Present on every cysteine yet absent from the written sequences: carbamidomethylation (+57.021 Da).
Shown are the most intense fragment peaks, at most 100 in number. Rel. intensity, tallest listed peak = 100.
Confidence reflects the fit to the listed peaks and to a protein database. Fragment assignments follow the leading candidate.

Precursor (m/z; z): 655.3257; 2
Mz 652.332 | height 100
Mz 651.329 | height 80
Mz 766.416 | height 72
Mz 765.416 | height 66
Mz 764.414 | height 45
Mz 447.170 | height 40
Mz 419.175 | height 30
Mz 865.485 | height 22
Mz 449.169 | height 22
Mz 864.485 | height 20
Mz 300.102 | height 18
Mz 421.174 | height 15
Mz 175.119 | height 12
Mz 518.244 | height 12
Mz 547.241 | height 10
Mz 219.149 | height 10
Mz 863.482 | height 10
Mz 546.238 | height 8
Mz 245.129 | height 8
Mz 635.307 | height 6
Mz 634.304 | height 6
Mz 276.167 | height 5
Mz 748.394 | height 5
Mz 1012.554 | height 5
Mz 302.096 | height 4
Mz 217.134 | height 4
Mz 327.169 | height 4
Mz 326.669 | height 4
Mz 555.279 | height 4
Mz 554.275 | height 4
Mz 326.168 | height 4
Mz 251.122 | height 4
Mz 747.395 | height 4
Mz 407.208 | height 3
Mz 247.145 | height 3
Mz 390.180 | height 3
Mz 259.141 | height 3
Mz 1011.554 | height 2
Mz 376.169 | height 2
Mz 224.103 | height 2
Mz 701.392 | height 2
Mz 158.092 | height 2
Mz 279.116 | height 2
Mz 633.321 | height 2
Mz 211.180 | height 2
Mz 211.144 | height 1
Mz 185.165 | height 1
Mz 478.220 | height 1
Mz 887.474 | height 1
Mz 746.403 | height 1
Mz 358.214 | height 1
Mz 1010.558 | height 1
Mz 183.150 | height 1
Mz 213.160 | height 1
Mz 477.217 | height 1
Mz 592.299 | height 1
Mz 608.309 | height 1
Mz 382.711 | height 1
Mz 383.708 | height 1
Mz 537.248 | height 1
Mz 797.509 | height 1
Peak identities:
651.329 y5
764.414 y6
447.170 b4
419.175 a4
300.102 b3
175.119 y1
518.244 a5
863.482 y7
546.238 b5
634.304 y5-NH3
276.167 y2
554.275 y4
326.168 y5++
407.208 y3
390.180 y3-NH3
259.141 y2-NH3
376.169 internal-PFM
158.092 y1-NH3
633.321 y5-H2O
746.403 y6-H2O
358.214 internal-LPF
1010.558 y8
477.217 internal-PFMT
382.711 y6++
537.248 y4-NH3
Plausible peptides: {"[Gln->pyro-Glu]-QGMFVLPFMTR": "high, 99%"}
Modifications: cyclisation to pyroglutamate on the N-terminus | Precursor error: +0.7 ppm | Cleavages seen: 8 of 10 | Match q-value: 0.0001 | Source protein: Photosystem II CP47 reaction center protein (psbB, P37255)

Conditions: The origin of the sample is Chlamydomonas reinhardtii. The study examines how the LHC-like protein LHL4, induced by UV-B and blue light photoreceptor signalling in Chlamydomonas reinhardtii, protects photosystem II under light stress. Crosslinking mass spectrometry was applied to LHL4-containing blue native gel bands from thylakoids to map its interaction with monomeric photosystem II core complexes. The digestion used trypsin. Acquired on Orbitrap Exploris 480.